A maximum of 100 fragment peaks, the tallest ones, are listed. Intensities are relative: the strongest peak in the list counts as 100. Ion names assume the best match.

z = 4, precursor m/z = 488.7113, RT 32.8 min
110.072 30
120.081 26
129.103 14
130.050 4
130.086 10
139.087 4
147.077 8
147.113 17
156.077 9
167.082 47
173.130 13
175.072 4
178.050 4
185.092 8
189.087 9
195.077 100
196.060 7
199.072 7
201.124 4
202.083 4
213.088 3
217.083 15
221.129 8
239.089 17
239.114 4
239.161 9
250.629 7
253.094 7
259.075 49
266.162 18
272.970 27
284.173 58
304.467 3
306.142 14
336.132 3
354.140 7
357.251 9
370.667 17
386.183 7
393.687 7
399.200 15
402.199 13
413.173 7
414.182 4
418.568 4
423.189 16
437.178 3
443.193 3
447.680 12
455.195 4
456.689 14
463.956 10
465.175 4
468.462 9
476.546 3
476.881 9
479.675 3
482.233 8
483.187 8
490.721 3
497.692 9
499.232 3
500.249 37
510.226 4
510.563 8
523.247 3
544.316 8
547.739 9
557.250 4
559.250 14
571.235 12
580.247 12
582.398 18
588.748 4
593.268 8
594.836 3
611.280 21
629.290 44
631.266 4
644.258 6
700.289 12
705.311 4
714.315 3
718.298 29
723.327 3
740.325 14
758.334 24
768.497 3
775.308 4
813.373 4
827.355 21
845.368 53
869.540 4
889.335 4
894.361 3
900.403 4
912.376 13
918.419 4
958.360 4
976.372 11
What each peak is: 147.113 (y1), 284.173 (y2), 399.200 (y3), 500.249 (y4), 250.629 (y4++), 629.290 (y5), 758.334 (y6), 845.368 (y7), 423.189 (y7++), 523.247 (y9++), 714.315 (y12++), 476.546 (y12+++), 510.226 (y13+++), 559.250 (y14+++), 497.692 (b8++), 129.103 (y1-H2O), 130.086 (y1-NH3), 266.162 (y2-H2O), 482.233 (y4-H2O), 611.280 (y5-H2O), 306.142 (y5-H2O++), 740.325 (y6-H2O), 370.667 (y6-H2O++), 827.355 (y7-H2O), 414.182 (y7-H2O++), 705.311 (y12-H2O++), 213.088 (b2-CH4SO), 259.075 (b2-H2O), 644.258 (b5-H2O), 889.335 (b7-H2O), 976.372 (b8-H2O), 588.748 (b10-H2O++), 894.361 (b15-H2O++), 173.130 (internal-SL-CO), 189.087 (internal-SE-CO), 199.072 (internal-SE-H2O), 201.124 (internal-SL), 202.083 (internal-NS), 217.083 (internal-SE), 239.114 (internal-TH), 253.094 (internal-DH), 336.132 (internal-TDH-H2O), 354.140 (internal-TDH), 386.183 (internal-FTH), 402.199 (internal-NSLS), 483.187 (internal-ETDH), 110.072 (H immonium), 120.081 (F immonium)
Peptide: EM[Oxidation]FTHMNSLSEETDHK
Assignment confidence: 98%
Elemental formula: C80H122N22O31S2 | Matched intensity: 56% | Source protein: Zinc finger protein 286A (ZNF286A, Q9HBT8) | Position in protein: 175-190 | Species: Homo sapiens | Stretches of unproven order: E1-M2, H5-N7

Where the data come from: Sample organism: Homo sapiens. Protease for the digest: trypsin. Fragmentation mode: HCD.